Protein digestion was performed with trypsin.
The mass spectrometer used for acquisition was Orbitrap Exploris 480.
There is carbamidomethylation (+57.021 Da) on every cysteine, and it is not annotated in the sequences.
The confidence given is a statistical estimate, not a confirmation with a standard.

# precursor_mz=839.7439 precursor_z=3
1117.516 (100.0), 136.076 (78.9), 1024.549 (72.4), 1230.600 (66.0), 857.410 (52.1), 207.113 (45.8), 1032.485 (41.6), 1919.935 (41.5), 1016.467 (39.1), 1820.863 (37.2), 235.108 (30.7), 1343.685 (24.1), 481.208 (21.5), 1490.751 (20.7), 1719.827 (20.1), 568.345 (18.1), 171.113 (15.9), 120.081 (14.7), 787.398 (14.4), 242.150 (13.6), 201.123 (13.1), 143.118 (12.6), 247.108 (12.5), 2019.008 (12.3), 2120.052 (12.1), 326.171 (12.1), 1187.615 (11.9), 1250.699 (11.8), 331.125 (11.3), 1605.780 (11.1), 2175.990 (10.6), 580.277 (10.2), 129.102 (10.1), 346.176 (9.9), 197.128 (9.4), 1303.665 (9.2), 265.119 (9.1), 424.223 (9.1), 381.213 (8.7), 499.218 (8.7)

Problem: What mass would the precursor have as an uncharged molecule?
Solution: That works out to 2516.210 Da: (m/z − 1.00728) × 3.

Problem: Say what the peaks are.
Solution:
- 381.213: y3
- 787.398: y6
- 1016.467: y9
- 1117.516: y10
- 1230.600: y11
- 1343.685: y12
- 1490.751: y13
- 1605.780: y14
- 1719.827: y15
- 1820.863: y16
- 1919.935: y17
- 2019.008: y18
- 2120.052: y19
- 235.108: b2
- 499.218: b4
- 129.102: y1-H2O
- 481.208: b4-H2O
- 580.277: b5-H2O
- 207.113: a2
- 201.123: int(TV)
- 247.108: int(YT-H2O)
- 265.119: int(YT)
- 331.125: int(TND)
- 120.081: immonium F
- 136.076: immonium Y

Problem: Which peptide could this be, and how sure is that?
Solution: AYYTVVTNDFLITGGDKYDFSK
P(correct): 99%